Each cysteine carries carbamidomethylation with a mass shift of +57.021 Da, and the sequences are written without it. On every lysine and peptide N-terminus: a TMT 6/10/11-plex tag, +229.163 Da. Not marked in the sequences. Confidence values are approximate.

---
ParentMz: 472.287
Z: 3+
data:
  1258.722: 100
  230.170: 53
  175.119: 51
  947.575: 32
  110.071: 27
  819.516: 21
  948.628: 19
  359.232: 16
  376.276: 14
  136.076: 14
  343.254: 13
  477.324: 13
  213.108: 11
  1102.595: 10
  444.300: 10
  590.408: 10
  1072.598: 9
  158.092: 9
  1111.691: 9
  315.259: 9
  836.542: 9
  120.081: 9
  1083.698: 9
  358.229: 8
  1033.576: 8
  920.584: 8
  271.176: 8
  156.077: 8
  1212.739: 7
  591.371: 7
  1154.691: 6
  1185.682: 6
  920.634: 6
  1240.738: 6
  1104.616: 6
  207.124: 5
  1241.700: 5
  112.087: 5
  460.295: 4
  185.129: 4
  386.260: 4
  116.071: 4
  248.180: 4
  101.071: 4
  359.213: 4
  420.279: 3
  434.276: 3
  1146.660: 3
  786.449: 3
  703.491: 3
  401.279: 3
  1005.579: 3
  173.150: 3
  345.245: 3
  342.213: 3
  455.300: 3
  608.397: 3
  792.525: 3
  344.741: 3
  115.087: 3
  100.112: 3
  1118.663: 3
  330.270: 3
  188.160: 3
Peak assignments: 112.087 immonium R-17 | 120.081 immonium F | 136.076 immonium Y | 158.092 y1-17 | 175.119 y1 | 230.170 tag ion | 315.259 a1 | 343.254 b1 | 444.300 b2 | 591.371 b3 | 920.634 a4 | 948.628 b4 | 1072.598 y6 | 1083.698 a5 | 1111.691 b5 | 1212.739 a6 | 1240.738 b6
Peptide call: LTFKYER
ID confidence: high, 98%
Competing matches: none found
Modified residues: only the fixed ones; Chemical formula: C61[13C]8H109N13[15N]2O16; Calculated monoisotopic mass: 1413.8386 Da; Intensity explained: 37%; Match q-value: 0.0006; Order not shown by the fragments: none

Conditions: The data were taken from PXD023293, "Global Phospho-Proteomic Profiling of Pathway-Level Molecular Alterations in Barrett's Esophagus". Species: Homo sapiens. Conditions of this sample: material: esophageal biopsy; multiplexed: Barrett's esophagus, paired adjacent normal and non-Barrett's control biopsies. Cleaved with trypsin. These spectra were measured on Q Exactive HF-X. Note that fragments of known charge are reported as if singly charged.